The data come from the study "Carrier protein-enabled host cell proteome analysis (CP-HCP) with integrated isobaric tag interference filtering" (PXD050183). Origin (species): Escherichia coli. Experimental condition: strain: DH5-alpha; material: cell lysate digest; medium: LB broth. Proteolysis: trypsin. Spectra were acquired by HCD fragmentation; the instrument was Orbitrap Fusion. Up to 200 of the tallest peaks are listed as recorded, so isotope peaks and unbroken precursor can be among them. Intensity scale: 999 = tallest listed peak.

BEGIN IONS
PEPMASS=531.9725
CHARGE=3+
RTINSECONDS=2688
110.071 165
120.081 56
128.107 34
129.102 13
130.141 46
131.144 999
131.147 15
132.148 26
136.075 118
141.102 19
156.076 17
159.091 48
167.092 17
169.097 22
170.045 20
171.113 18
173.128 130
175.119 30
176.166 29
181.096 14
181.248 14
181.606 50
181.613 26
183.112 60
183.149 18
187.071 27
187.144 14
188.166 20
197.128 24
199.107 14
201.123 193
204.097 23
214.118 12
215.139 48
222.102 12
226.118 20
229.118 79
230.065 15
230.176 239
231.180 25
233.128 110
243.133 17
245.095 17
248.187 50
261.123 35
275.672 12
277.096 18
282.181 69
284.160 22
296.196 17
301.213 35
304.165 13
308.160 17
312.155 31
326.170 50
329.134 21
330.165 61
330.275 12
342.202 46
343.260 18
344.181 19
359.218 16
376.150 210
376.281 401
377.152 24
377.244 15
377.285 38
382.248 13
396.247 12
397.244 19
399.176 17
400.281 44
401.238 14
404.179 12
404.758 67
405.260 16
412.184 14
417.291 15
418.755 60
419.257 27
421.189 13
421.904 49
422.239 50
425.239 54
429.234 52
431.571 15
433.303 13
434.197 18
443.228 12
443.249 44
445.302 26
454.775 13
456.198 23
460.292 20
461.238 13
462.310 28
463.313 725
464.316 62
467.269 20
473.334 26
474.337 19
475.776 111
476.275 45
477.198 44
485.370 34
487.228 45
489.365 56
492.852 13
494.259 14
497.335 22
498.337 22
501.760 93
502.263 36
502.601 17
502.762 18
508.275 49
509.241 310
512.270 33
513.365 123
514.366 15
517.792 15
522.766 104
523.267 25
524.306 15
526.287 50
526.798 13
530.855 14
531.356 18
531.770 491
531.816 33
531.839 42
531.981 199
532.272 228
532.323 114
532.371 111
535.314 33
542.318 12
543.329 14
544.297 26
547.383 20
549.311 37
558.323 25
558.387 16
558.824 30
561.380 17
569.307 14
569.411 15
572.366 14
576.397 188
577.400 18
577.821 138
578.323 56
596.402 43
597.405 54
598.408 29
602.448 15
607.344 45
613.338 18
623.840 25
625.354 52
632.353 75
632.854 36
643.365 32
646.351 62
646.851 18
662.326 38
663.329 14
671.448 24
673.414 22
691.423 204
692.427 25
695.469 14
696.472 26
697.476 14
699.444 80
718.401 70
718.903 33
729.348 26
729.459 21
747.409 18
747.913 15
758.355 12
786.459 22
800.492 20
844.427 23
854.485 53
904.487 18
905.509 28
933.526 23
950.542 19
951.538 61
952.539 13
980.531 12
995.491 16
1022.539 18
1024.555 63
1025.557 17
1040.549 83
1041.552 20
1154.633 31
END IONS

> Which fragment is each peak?
| m/z | ion |
|---|---|
| 131.144 | tag reporter |
| 463.313 | y2 |
| 376.281 | y1 |
| 376.150 | int. PYD |
| 691.423 | y4 |
| 201.123 | b2 |
| 576.397 | y3 |
| 173.128 | a2 |
| 136.075 | immonium Y |
| 282.181 | b3-H2O |
| 464.316 | y2+i |
| 951.538 | y6 |
| 330.165 | int. TVE |
| 183.112 | b2-H2O |
| 854.485 | y5 |
| 429.234 | b4 |
| 625.354 | b6-H2O |
| 326.170 | int. ELT-H2O |
| 526.287 | p-NH3^3 |
| 130.141 | tag reporter |
| 342.202 | int. VEL |
| 443.249 | int. TVEL |
| 477.198 | int. TPYD |
| 377.285 | y1+i |
| 643.365 | b6 |
| 312.155 | int. TVE-H2O |
| 445.302 | y2-H2O |
| 132.148 | tag reporter+i |
| 692.427 | y4+i |
| 377.152 | int. PYD+i |
| 933.526 | y6-H2O |
| 673.414 | y4-H2O |
| 467.269 | y6-H2O^2 |
| 344.181 | int. ELT |
| 577.400 | y3+i |
| 558.387 | y3-H2O |
| 524.306 | b5-H2O |
| 131.147 | tag reporter |
| 517.792 | y7-H2O^2 |
| 401.238 | a4 |
| 526.798 | y7^2 |
| 952.539 | y6+i |
| 542.318 | b5 |

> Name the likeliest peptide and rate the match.
VTVELTPYDLSK(+229.16) [confident]

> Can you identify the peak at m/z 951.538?
What appears at m/z 951.538 is y6, namely the last 6 residues (PYDLSK), charge 1+.

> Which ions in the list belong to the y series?
y1, y2, y3, y4, y5, y6 and y7.

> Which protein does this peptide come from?
Translation initiation factor IF-1 (infA, P69224), residues 53 to 64.